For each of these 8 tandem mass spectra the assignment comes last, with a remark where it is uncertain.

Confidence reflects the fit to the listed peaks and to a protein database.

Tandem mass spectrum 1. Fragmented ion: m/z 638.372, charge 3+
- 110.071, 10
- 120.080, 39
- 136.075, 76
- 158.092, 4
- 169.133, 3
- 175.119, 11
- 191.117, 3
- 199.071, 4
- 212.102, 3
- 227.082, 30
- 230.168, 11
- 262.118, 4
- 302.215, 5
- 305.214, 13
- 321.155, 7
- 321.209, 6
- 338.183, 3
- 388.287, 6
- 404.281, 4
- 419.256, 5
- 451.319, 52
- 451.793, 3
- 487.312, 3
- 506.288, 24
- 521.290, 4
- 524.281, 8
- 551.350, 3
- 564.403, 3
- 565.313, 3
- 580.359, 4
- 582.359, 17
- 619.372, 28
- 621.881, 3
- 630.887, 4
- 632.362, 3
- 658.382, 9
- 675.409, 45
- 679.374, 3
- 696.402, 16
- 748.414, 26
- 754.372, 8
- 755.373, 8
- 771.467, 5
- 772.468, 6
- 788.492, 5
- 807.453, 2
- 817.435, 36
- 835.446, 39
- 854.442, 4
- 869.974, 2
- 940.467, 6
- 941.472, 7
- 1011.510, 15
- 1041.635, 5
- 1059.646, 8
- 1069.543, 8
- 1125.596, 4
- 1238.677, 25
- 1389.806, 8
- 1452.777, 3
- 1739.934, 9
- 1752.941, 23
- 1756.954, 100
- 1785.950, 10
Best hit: (tmtpro)-RVDLLASVTESVYR isolated at M+1 90%
Bond coverage: 9 of 13
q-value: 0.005
Residues whose order the peaks leave open: R1-D3, T9-E10, S11-V12
Fragment annotation:
- 110.071, 10 [n/a]
- 120.080, 39 [n/a]
- 136.075, 76 [Y immonium]
- 158.092, 4 [y1-NH3]
- 169.133, 3 [n/a]
- 175.119, 11 [y1]
- 191.117, 3 [n/a]
- 199.071, 4 [n/a]
- 212.102, 3 [n/a]
- 227.082, 30 [n/a]
- 230.168, 11 [n/a]
- 262.118, 4 [n/a]
- 302.215, 5 [n/a]
- 305.214, 13 [whole tag]
- 321.155, 7 [y2-NH3]
- 321.209, 6 [n/a]
- 338.183, 3 [y2]
- 388.287, 6 [n/a]
- 404.281, 4 [n/a]
- 419.256, 5 [n/a]
- 451.319, 52 [n/a]
- 451.793, 3 [n/a]
- 487.312, 3 [n/a]
- 506.288, 24 [n/a]
- 521.290, 4 [n/a]
- 524.281, 8 [y4]
- 551.350, 3 [n/a]
- 564.403, 3 [n/a]
- 565.313, 3 [n/a]
- 580.359, 4 [n/a]
- 582.359, 17 [n/a]
- 619.372, 28 [n/a]
- 621.881, 3 [n/a]
- 630.887, 4 [n/a]
- 632.362, 3 [n/a]
- 658.382, 9 [b3-NH3]
- 675.409, 45 [b3]
- 679.374, 3 [n/a]
- 696.402, 16 [n/a]
- 748.414, 26 [n/a]
- 754.372, 8 [y6]
- 755.373, 8 [y6 M+1]
- 771.467, 5 [b4-NH3]
- 772.468, 6 [b4-NH3 M+1]
- 788.492, 5 [b4]
- 807.453, 2 [n/a]
- 817.435, 36 [n/a]
- 835.446, 39 [n/a]
- 854.442, 4 [n/a]
- 869.974, 2 [n/a]
- 940.467, 6 [y8]
- 941.472, 7 [y8 M+1]
- 1011.510, 15 [y9]
- 1041.635, 5 [b7-H2O]
- 1059.646, 8 [b7]
- 1069.543, 8 [n/a]
- 1125.596, 4 [n/a]
- 1238.677, 25 [n/a]
- 1389.806, 8 [n/a]
- 1452.777, 3 [n/a]
- 1739.934, 9 [n/a]
- 1752.941, 23 [n/a]
- 1756.954, 100 [n/a]
- 1785.950, 10 [n/a]

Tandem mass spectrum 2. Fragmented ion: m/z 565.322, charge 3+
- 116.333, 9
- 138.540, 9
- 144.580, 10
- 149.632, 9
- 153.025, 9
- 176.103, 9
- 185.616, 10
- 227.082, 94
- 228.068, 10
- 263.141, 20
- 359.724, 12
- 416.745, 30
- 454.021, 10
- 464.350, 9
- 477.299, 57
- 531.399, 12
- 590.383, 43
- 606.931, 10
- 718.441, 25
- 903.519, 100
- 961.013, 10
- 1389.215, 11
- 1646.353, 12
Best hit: (tmtpro)-TALQNAASVASLML 90%
Bond coverage: 5 of 13
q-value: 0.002
Residues whose order the peaks leave open: T1-A2, N5-A6, A7-L12, M13-L14
Fragment annotation:
- 116.333, 9 [n/a]
- 138.540, 9 [n/a]
- 144.580, 10 [n/a]
- 149.632, 9 [n/a]
- 153.025, 9 [n/a]
- 176.103, 9 [n/a]
- 185.616, 10 [n/a]
- 227.082, 94 [n/a]
- 228.068, 10 [n/a]
- 263.141, 20 [y2]
- 359.724, 12 [n/a]
- 416.745, 30 [n/a]
- 454.021, 10 [n/a]
- 464.350, 9 [n/a]
- 477.299, 57 [b2]
- 531.399, 12 [n/a]
- 590.383, 43 [b3]
- 606.931, 10 [n/a]
- 718.441, 25 [b4]
- 903.519, 100 [b6]
- 961.013, 10 [n/a]
- 1389.215, 11 [n/a]
- 1646.353, 12 [n/a]

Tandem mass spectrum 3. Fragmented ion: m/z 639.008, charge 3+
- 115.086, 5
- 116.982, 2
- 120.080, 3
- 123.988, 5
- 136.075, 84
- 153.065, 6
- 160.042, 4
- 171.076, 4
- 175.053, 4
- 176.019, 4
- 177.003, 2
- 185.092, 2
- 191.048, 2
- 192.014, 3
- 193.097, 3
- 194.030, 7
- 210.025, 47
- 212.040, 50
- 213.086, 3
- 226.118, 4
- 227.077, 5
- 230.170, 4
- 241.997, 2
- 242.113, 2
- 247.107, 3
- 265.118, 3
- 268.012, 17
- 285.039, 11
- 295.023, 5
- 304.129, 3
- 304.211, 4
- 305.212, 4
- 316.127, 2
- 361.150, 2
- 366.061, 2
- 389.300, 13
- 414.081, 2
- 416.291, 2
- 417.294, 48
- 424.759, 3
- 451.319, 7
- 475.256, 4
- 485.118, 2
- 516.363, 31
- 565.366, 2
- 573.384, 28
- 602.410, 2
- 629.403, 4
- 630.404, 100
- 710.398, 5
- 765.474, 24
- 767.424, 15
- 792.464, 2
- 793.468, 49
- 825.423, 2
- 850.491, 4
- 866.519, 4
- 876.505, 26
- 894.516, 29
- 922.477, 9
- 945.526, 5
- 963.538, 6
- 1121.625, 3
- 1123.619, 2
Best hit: (tmtpro)-LFSDPQPDSGDK(tmtpro) isolated at M+1 75%
Fragment annotation:
- 115.086, 5 [n/a]
- 116.982, 2 [n/a]
- 120.080, 3 [F immonium]
- 123.988, 5 [n/a]
- 136.075, 84 [n/a]
- 153.065, 6 [n/a]
- 160.042, 4 [n/a]
- 171.076, 4 [n/a]
- 175.053, 4 [n/a]
- 176.019, 4 [n/a]
- 177.003, 2 [n/a]
- 185.092, 2 [n/a]
- 191.048, 2 [n/a]
- 192.014, 3 [n/a]
- 193.097, 3 [n/a]
- 194.030, 7 [n/a]
- 210.025, 47 [n/a]
- 212.040, 50 [n/a]
- 213.086, 3 [n/a]
- 226.118, 4 [n/a]
- 227.077, 5 [n/a]
- 230.170, 4 [n/a]
- 241.997, 2 [n/a]
- 242.113, 2 [n/a]
- 247.107, 3 [n/a]
- 265.118, 3 [n/a]
- 268.012, 17 [n/a]
- 285.039, 11 [n/a]
- 295.023, 5 [n/a]
- 304.129, 3 [n/a]
- 304.211, 4 [n/a]
- 305.212, 4 [whole tag]
- 316.127, 2 [n/a]
- 361.150, 2 [n/a]
- 366.061, 2 [n/a]
- 389.300, 13 [n/a]
- 414.081, 2 [n/a]
- 416.291, 2 [n/a]
- 417.294, 48 [n/a]
- 424.759, 3 [n/a]
- 451.319, 7 [y1]
- 475.256, 4 [n/a]
- 485.118, 2 [n/a]
- 516.363, 31 [n/a]
- 565.366, 2 [b2]
- 573.384, 28 [n/a]
- 602.410, 2 [n/a]
- 629.403, 4 [n/a]
- 630.404, 100 [n/a]
- 710.398, 5 [y4]
- 765.474, 24 [n/a]
- 767.424, 15 [b4]
- 792.464, 2 [n/a]
- 793.468, 49 [n/a]
- 825.423, 2 [y5]
- 850.491, 4 [n/a]
- 866.519, 4 [n/a]
- 876.505, 26 [n/a]
- 894.516, 29 [n/a]
- 922.477, 9 [y6]
- 945.526, 5 [n/a]
- 963.538, 6 [n/a]
- 1121.625, 3 [n/a]
- 1123.619, 2 [n/a]

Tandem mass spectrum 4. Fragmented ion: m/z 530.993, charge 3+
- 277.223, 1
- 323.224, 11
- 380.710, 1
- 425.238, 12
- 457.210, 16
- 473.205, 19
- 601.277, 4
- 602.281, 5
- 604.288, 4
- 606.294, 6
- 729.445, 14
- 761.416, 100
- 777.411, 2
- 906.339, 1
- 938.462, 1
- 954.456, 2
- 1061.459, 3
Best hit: none found

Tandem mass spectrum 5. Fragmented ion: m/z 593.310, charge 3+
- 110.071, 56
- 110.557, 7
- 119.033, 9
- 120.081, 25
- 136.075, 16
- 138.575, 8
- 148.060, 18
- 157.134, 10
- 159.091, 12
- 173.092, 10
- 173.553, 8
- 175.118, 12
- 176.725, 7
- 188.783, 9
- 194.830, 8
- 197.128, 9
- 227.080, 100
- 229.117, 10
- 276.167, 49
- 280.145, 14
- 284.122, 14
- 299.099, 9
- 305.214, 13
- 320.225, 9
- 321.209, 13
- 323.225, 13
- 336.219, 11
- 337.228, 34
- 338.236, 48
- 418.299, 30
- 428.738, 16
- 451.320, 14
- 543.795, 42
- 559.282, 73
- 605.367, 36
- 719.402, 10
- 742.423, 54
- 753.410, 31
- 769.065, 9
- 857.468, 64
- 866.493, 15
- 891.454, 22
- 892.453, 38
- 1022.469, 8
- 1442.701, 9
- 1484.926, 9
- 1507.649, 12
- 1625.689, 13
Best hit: (tmtpro)-LWDDGVIDPADTR isolated at M+1 99%
Bond coverage: 6 of 12
Residues whose order the peaks leave open: W2-D3, D4-G5, V6-D8, P9-D11
Fragment annotation:
- 110.071, 56 [n/a]
- 110.557, 7 [n/a]
- 119.033, 9 [n/a]
- 120.081, 25 [n/a]
- 136.075, 16 [n/a]
- 138.575, 8 [n/a]
- 148.060, 18 [n/a]
- 157.134, 10 [n/a]
- 159.091, 12 [W immonium]
- 173.092, 10 [n/a]
- 173.553, 8 [n/a]
- 175.118, 12 [y1]
- 176.725, 7 [n/a]
- 188.783, 9 [n/a]
- 194.830, 8 [n/a]
- 197.128, 9 [n/a]
- 227.080, 100 [n/a]
- 229.117, 10 [n/a]
- 276.167, 49 [y2]
- 280.145, 14 [y5++]
- 284.122, 14 [int DPA]
- 299.099, 9 [n/a]
- 305.214, 13 [whole tag]
- 320.225, 9 [n/a]
- 321.209, 13 [n/a]
- 323.225, 13 [n/a]
- 336.219, 11 [n/a]
- 337.228, 34 [n/a]
- 338.236, 48 [n/a]
- 418.299, 30 [b1]
- 428.738, 16 [n/a]
- 451.320, 14 [n/a]
- 543.795, 42 [n/a]
- 559.282, 73 [y5]
- 605.367, 36 [n/a]
- 719.402, 10 [b3]
- 742.423, 54 [n/a]
- 753.410, 31 [n/a]
- 769.065, 9 [n/a]
- 857.468, 64 [n/a]
- 866.493, 15 [n/a]
- 891.454, 22 [b5]
- 892.453, 38 [b5 M+1]
- 1022.469, 8 [n/a]
- 1442.701, 9 [n/a]
- 1484.926, 9 [n/a]
- 1507.649, 12 [n/a]
- 1625.689, 13 [n/a]

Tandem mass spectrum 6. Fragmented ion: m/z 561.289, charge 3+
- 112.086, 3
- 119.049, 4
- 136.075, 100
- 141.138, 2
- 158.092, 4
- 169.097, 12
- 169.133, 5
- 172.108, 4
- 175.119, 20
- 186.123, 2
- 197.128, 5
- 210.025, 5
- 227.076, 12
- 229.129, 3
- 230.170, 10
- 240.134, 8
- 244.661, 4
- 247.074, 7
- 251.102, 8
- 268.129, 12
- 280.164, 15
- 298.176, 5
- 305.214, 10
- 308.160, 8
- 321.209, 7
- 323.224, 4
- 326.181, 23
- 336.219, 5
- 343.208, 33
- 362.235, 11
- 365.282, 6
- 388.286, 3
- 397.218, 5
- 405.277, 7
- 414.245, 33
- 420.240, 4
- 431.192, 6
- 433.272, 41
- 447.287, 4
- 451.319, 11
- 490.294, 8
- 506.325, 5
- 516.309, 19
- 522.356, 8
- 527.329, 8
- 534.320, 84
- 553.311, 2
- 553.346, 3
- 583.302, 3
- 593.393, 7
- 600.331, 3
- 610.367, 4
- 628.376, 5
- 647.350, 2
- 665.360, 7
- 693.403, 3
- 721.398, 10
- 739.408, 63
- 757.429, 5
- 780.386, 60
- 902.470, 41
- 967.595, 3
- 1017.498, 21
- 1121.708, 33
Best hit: (tmtpro)-GATMDYE(-h2o)TLAPAR 80%; (tmtpro)-GATMDYET(-h2o)LAPAR 10%
Fragment annotation under the best match:
- 112.086, 3 [R-NH3 immonium]
- 119.049, 4 [n/a]
- 136.075, 100 [Y immonium]
- 141.138, 2 [n/a]
- 158.092, 4 [y1-NH3]
- 169.097, 12 [int AP]
- 169.133, 5 [n/a]
- 172.108, 4 [y3++]
- 175.119, 20 [y1]
- 186.123, 2 [n/a]
- 197.128, 5 [n/a]
- 210.025, 5 [n/a]
- 227.076, 12 [n/a]
- 229.129, 3 [y2-NH3]
- 230.170, 10 [n/a]
- 240.134, 8 [int APA]
- 244.661, 4 [n/a]
- 247.074, 7 [int MD]
- 251.102, 8 [n/a]
- 268.129, 12 [n/a]
- 280.164, 15 [n/a]
- 298.176, 5 [n/a]
- 305.214, 10 [whole tag]
- 308.160, 8 [n/a]
- 321.209, 7 [n/a]
- 323.224, 4 [n/a]
- 326.181, 23 [y3-NH3]
- 336.219, 5 [n/a]
- 343.208, 33 [y3]
- 362.235, 11 [b1]
- 365.282, 6 [n/a]
- 388.286, 3 [n/a]
- 397.218, 5 [y4-NH3]
- 405.277, 7 [a2]
- 414.245, 33 [y4]
- 420.240, 4 [n/a]
- 431.192, 6 [n/a]
- 433.272, 41 [b2]
- 447.287, 4 [n/a]
- 451.319, 11 [n/a]
- 490.294, 8 [n/a]
- 506.325, 5 [a3]
- 516.309, 19 [b3-H2O]
- 522.356, 8 [n/a]
- 527.329, 8 [y5]
- 534.320, 84 [b3]
- 553.311, 2 [n/a]
- 553.346, 3 [n/a]
- 583.302, 3 [n/a]
- 593.393, 7 [n/a]
- 600.331, 3 [n/a]
- 610.367, 4 [y6-H2O]
- 628.376, 5 [y6]
- 647.350, 2 [b4-H2O]
- 665.360, 7 [b4]
- 693.403, 3 [n/a]
- 721.398, 10 [y7-H2O]
- 739.408, 63 [y7]
- 757.429, 5 [n/a]
- 780.386, 60 [b5]
- 902.470, 41 [y8]
- 967.595, 3 [n/a]
- 1017.498, 21 [y9]
- 1121.708, 33 [n/a]

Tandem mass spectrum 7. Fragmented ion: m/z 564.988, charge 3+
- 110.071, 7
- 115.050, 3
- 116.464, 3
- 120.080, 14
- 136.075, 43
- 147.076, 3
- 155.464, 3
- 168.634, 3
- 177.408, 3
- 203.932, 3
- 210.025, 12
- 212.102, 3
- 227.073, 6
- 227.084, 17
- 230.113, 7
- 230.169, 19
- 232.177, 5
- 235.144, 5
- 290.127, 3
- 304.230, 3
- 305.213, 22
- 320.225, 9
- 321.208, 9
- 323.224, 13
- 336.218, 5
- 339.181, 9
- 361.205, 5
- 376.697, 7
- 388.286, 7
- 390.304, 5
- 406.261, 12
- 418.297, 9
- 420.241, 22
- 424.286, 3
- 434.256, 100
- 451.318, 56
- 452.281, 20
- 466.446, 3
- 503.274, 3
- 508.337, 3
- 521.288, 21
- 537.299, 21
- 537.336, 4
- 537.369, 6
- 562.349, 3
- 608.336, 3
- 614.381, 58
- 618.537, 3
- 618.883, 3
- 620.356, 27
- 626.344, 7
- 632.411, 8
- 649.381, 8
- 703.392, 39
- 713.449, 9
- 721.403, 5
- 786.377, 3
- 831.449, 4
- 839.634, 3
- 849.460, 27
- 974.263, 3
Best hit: (tmtpro)-N(deam)TVTQMVYK(tmtpro) 99%
Bond coverage: 8 of 8
Residues whose order the peaks leave open: none
Fragment annotation:
- 110.071, 7 [n/a]
- 115.050, 3 [n/a]
- 116.464, 3 [n/a]
- 120.080, 14 [n/a]
- 136.075, 43 [Y immonium]
- 147.076, 3 [n/a]
- 155.464, 3 [n/a]
- 168.634, 3 [n/a]
- 177.408, 3 [n/a]
- 203.932, 3 [n/a]
- 210.025, 12 [n/a]
- 212.102, 3 [int TQ-H2O]
- 227.073, 6 [n/a]
- 227.084, 17 [n/a]
- 230.113, 7 [int TQ]
- 230.169, 19 [n/a]
- 232.177, 5 [n/a]
- 235.144, 5 [n/a]
- 290.127, 3 [n/a]
- 304.230, 3 [n/a]
- 305.213, 22 [whole tag]
- 320.225, 9 [n/a]
- 321.208, 9 [n/a]
- 323.224, 13 [n/a]
- 336.218, 5 [n/a]
- 339.181, 9 [n/a]
- 361.205, 5 [n/a]
- 376.697, 7 [n/a]
- 388.286, 7 [n/a]
- 390.304, 5 [n/a]
- 406.261, 12 [n/a]
- 418.297, 9 [n/a]
- 420.241, 22 [b1]
- 424.286, 3 [n/a]
- 434.256, 100 [n/a]
- 451.318, 56 [y1]
- 452.281, 20 [n/a]
- 466.446, 3 [n/a]
- 503.274, 3 [b2-H2O]
- 508.337, 3 [n/a]
- 521.288, 21 [b2]
- 537.299, 21 [y6++]
- 537.336, 4 [n/a]
- 537.369, 6 [n/a]
- 562.349, 3 [n/a]
- 608.336, 3 [n/a]
- 614.381, 58 [y2]
- 618.537, 3 [n/a]
- 618.883, 3 [n/a]
- 620.356, 27 [b3]
- 626.344, 7 [n/a]
- 632.411, 8 [n/a]
- 649.381, 8 [n/a]
- 703.392, 39 [b4-H2O]
- 713.449, 9 [y3]
- 721.403, 5 [b4]
- 786.377, 3 [n/a]
- 831.449, 4 [b5-H2O]
- 839.634, 3 [n/a]
- 849.460, 27 [b5]
- 974.263, 3 [n/a]

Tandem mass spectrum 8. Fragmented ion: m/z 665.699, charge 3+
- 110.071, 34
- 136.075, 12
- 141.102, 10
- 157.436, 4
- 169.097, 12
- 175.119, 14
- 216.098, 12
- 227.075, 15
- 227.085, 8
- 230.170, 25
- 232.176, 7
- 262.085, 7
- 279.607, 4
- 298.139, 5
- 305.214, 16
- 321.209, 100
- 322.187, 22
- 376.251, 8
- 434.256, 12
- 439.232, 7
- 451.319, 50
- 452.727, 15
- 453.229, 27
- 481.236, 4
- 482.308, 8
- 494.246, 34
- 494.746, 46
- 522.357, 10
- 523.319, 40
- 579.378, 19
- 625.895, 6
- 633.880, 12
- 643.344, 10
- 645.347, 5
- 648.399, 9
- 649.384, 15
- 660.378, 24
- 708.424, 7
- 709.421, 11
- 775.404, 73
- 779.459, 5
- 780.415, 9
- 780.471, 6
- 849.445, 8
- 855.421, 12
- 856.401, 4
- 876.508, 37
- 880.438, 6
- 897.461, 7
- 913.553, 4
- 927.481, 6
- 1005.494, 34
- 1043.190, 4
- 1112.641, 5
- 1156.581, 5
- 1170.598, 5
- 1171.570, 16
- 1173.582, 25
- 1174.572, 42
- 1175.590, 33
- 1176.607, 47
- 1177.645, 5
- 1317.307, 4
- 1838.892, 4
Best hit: (tmtpro)-AFHDETLPAEGAK(tmtpro) isolated at M+1 99%
Bond coverage: 12 of 12
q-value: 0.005
Residues whose order the peaks leave open: none
Fragment annotation:
- 110.071, 34 [H immonium]
- 136.075, 12 [n/a]
- 141.102, 10 [n/a]
- 157.436, 4 [n/a]
- 169.097, 12 [n/a]
- 175.119, 14 [n/a]
- 216.098, 12 [n/a]
- 227.075, 15 [n/a]
- 227.085, 8 [n/a]
- 230.170, 25 [n/a]
- 232.176, 7 [n/a]
- 262.085, 7 [n/a]
- 279.607, 4 [n/a]
- 298.139, 5 [int PAE]
- 305.214, 16 [whole tag]
- 321.209, 100 [n/a]
- 322.187, 22 [n/a]
- 376.251, 8 [b1]
- 434.256, 12 [n/a]
- 439.232, 7 [n/a]
- 451.319, 50 [y1]
- 452.727, 15 [b5++]
- 453.229, 27 [b5++ M+1]
- 481.236, 4 [n/a]
- 482.308, 8 [n/a]
- 494.246, 34 [b6-H2O++]
- 494.746, 46 [b6-H2O++ M+1]
- 522.357, 10 [y2]
- 523.319, 40 [b2]
- 579.378, 19 [y3]
- 625.895, 6 [n/a]
- 633.880, 12 [n/a]
- 643.344, 10 [n/a]
- 645.347, 5 [n/a]
- 648.399, 9 [n/a]
- 649.384, 15 [n/a]
- 660.378, 24 [b3]
- 708.424, 7 [y4]
- 709.421, 11 [y4 M+1]
- 775.404, 73 [b4]
- 779.459, 5 [y5]
- 780.415, 9 [n/a]
- 780.471, 6 [n/a]
- 849.445, 8 [n/a]
- 855.421, 12 [n/a]
- 856.401, 4 [n/a]
- 876.508, 37 [y6]
- 880.438, 6 [n/a]
- 897.461, 7 [n/a]
- 913.553, 4 [n/a]
- 927.481, 6 [n/a]
- 1005.494, 34 [b6]
- 1043.190, 4 [n/a]
- 1112.641, 5 [n/a]
- 1156.581, 5 [n/a]
- 1170.598, 5 [n/a]
- 1171.570, 16 [n/a]
- 1173.582, 25 [n/a]
- 1174.572, 42 [n/a]
- 1175.590, 33 [n/a]
- 1176.607, 47 [n/a]
- 1177.645, 5 [n/a]
- 1317.307, 4 [n/a]
- 1838.892, 4 [n/a]

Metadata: Digestion: trypsin. Measured on Orbitrap Exploris 480. Charge deconvolution was applied to those fragments whose charge was readable.